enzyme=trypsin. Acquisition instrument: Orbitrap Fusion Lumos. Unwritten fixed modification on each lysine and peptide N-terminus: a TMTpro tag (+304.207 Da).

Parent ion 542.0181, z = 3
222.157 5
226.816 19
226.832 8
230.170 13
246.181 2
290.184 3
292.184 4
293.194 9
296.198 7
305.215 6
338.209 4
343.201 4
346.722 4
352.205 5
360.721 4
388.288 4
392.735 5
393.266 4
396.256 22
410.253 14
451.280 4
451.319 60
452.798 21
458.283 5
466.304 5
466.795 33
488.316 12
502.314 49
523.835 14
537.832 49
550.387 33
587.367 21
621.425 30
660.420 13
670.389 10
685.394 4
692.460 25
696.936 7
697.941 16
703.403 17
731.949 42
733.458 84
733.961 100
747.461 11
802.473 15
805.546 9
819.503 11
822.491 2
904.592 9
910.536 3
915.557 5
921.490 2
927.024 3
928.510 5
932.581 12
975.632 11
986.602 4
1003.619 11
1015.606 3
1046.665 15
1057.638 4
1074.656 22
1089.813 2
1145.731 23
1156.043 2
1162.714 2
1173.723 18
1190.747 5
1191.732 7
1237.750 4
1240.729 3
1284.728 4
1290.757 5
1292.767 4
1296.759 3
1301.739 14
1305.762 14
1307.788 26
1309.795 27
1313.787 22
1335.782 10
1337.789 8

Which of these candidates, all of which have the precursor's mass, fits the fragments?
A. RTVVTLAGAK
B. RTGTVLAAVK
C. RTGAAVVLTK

Result: B, RTGTVLAAVK. Looking at matched b and y ions, we get 3 for A, 16 for B and 3 for C.

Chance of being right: 0.99
Ion assignments:
  451.32 y1
  550.39 y2
  621.43 y3
  692.46 y4
  805.55 y5
  360.72 b4²⁺
  819.50 b5
  410.25 b5²⁺
  932.58 b6
  466.80 b6²⁺
  1003.62 b7
  502.31 b7²⁺
  1074.66 b8
  537.83 b8²⁺
  1173.72 b9
  587.37 b9²⁺
  703.40 b4-NH3
  352.21 b4-NH3²⁺
  802.47 b5-NH3
  915.56 b6-NH3
  458.28 b6-NH3²⁺
  986.60 b7-NH3
  1057.64 b8-NH3
  904.59 a6
  975.63 a7
  1046.67 a8
  1145.73 a9
  305.22 tag ion